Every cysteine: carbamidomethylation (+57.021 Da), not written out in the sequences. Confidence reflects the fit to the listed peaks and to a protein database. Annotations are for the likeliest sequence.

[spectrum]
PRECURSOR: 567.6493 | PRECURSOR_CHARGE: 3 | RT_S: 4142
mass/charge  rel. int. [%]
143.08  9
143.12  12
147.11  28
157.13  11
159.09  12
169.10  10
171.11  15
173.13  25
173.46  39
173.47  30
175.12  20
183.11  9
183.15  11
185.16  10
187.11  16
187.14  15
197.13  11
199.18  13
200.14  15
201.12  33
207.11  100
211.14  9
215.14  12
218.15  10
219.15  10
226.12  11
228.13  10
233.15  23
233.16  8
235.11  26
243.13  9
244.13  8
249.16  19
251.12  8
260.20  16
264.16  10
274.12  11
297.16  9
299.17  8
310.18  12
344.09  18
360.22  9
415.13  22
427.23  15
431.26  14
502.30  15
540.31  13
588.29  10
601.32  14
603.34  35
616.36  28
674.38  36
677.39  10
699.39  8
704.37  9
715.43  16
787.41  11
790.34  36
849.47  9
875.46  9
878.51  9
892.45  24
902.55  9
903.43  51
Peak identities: 674.38 [y8+], 603.34 [y7+], 201.12 [y2-NH3+], 147.11 [y1+], 892.45 [y10+], 502.30 [y6+], 427.23 [b5+], 171.11 [b2+], 200.14 [y2-H2O+], 431.26 [y5+], 540.31 [b6+], 143.12 [a2+], 787.41 [y9-H2O+], 226.12 [internal GVS-H2O], 218.15 [y2+], 878.51 [b10-H2O+], 360.22 [y4+], 244.13 [internal GVS], 299.17 [internal NAI]
Best match: LGANAILGVSMATAAAAAK, probability 99%
Modifications: none
Chemical formula: C73H129N21O23S
Theoretical neutral mass: 1699.9291 Da
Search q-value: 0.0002
Observed mass: 1699.926 Da
Stretches of unproven order: L1-G2, A3-A5, L7-V9, S10-M11

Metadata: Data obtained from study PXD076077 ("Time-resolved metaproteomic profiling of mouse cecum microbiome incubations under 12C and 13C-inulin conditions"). Proteolysis: trypsin. The fragmentation method was HCD, and the measurements were made on Orbitrap Fusion.